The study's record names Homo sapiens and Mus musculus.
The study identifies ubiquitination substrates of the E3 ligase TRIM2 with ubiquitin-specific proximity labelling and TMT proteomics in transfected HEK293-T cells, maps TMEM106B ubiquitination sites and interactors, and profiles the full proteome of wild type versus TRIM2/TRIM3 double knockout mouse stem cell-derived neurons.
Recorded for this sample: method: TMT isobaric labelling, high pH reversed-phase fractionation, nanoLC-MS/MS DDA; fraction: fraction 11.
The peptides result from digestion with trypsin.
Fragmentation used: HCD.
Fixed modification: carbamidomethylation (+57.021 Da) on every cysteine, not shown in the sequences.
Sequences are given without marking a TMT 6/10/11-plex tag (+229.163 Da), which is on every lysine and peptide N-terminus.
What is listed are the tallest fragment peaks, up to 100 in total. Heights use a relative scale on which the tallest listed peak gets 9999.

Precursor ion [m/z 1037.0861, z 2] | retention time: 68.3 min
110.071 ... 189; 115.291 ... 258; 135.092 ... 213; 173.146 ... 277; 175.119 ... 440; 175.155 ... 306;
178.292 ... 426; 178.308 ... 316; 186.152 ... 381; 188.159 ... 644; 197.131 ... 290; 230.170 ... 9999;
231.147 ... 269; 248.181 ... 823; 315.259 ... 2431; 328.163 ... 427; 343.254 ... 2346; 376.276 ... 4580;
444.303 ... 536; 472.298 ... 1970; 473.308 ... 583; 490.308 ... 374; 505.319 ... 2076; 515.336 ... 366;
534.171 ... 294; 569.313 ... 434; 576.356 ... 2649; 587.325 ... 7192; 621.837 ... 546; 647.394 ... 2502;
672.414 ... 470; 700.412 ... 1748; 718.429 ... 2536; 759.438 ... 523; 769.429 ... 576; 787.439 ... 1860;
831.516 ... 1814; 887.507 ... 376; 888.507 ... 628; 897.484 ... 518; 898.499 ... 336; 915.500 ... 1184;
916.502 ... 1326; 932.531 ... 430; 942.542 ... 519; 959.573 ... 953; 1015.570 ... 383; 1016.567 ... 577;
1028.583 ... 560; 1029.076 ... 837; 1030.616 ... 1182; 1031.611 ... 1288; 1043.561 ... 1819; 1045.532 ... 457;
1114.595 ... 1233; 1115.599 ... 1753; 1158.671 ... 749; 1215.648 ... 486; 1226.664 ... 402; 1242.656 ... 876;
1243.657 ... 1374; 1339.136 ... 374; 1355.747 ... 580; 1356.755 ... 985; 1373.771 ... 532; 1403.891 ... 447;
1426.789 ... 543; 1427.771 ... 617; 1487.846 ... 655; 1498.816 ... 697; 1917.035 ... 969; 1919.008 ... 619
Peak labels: 376.276 = y1, 505.319 = y2, 576.356 = y3, 647.394 = y4, 718.429 = y5, 831.516 = y6, 959.573 = y7, 1030.616 = y8, 1158.671 = y9, 1373.771 = y11, 343.254 = b1, 472.298 = b2, 587.325 = b3, 700.412 = b4, 787.439 = b5, 915.500 = b6, 1043.561 = b7, 1114.595 = b8, 1242.656 = b9, 1355.747 = b10, 1426.789 = b11, 942.542 = y7-NH3, 569.313 = b3-H2O, 769.429 = b5-H2O, 897.484 = b6-H2O, 315.259 = a1, 444.303 = a2, 672.414 = a4, 887.507 = a6, 1015.570 = a7, 1028.583 = parent-NH3²⁺, 328.163 = int. QQA, 230.170 = tag ion, 916.502 = b6+i, 1031.611 = y8+i
Suggested sequence: IEDLSQQAQLAAAEK - 99%
Elemental formula: C84[13C]8H155N21[15N]2O30; Share of listed intensity explained: 75%; Backbone bonds with an ion: 14 of 14; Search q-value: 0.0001; Order not shown by the fragments: none